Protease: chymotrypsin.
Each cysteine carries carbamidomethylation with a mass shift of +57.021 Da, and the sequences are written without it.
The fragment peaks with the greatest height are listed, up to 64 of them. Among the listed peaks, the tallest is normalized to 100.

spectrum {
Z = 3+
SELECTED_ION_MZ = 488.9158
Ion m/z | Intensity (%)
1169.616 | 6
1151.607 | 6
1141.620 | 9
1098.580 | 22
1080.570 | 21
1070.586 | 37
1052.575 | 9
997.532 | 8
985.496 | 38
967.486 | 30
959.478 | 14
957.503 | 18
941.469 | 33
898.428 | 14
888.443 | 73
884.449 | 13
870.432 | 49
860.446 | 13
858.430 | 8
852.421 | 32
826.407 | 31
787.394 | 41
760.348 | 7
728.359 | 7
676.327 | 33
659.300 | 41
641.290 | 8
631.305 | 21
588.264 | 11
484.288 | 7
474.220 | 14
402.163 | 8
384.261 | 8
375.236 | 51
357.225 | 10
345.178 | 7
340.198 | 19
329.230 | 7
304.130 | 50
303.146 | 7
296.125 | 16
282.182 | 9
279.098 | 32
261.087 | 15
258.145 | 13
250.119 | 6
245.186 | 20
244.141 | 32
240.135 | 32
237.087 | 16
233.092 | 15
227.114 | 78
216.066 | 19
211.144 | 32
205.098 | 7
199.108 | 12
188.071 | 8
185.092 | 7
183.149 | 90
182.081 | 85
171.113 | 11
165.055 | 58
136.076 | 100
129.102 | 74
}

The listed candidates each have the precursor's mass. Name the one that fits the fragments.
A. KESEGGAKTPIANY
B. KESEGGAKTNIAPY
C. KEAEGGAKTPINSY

A (KESEGGAKTPIANY).

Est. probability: 99%
Assignments: 182.08 = y1, 296.13 = y2, 258.15 = b2, 345.18 = b3, 474.22 = b4, 588.26 = b6, 659.30 = b7, 787.39 = b8, 888.44 = b9, 985.50 = b10, 1098.58 = b11, 1169.62 = b12, 279.10 = y2-NH3, 860.45 = y8-NH3, 240.14 = b2-H2O, 641.29 = b7-H2O, 870.43 = b9-H2O, 967.49 = b10-H2O, 1080.57 = b11-H2O, 1151.61 = b12-H2O, 631.31 = a7, 957.50 = a10, 1070.59 = a11, 1141.62 = a12, 171.11 = TP-CO internal, 183.15 = PI-CO internal, 199.11 = TP internal, 211.14 = PI internal, 282.18 = PIA internal, 136.08 = Y immonium